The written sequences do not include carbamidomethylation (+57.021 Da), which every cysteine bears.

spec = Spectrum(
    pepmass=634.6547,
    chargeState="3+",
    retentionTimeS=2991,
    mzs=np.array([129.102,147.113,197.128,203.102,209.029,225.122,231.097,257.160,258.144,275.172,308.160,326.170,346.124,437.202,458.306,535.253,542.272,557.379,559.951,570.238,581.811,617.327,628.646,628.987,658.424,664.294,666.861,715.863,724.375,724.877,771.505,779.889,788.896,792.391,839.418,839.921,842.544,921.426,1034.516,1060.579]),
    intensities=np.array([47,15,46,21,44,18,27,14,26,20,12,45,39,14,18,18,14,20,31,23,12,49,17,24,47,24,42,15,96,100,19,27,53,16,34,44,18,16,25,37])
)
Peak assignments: [(147.113, "y1 +K"), (275.172, "y2 +Q"), (535.253, "y4 +ME"), (664.294, "y5 +E"), (792.391, "y6 +K"), (921.426, "y7 +E"), (1034.516, "y8 +L"), (581.811, "y9²⁺ +K"), (617.327, "y10²⁺ +A"), (666.861, "y11²⁺ +V"), (724.375, "y12²⁺ +D"), (788.896, "y13²⁺ +E"), (839.418, "y14²⁺ +T"), (559.951, "y14³⁺"), (225.122, "b2 +(-17.03)-QL"), (326.170, "b3 +T"), (570.238, "b5 +ED"), (129.102, "y1-H2O"), (257.160, "y2-H2O"), (258.144, "y2-NH3"), (715.863, "y12-NH3²⁺"), (779.889, "y13-H2O²⁺"), (308.160, "b3-H2O"), (437.202, "b4-H2O"), (197.128, "a2"), (628.646, "p-H2O³⁺"), (203.102, "internal TE-CO"), (231.097, "internal TE"), (346.124, "internal TED"), (724.877, "y12²⁺ isotope"), (839.921, "y14²⁺ isotope")]
First choice: (-17.03)-QLTEDVAKLEKEMEQK
Conf.: very high, 99%
Monoisotopic mass: 1900.9452 Da
Precursor mass error: -1.5 ppm
Backbone bonds with an ion: 13 of 15
From protein: Deubiquitinase OTUD6B (OTUD6B, Q8N6M0)
Position in protein: 47-62
Organism: Homo sapiens
Observed mass: 1900.942 Da
Residues whose order the peaks leave open: Q1-L2, M13-E14

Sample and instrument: Sample species: Homo sapiens. Enzymatic digestion was performed using trypsin. Ions fragmented via HCD.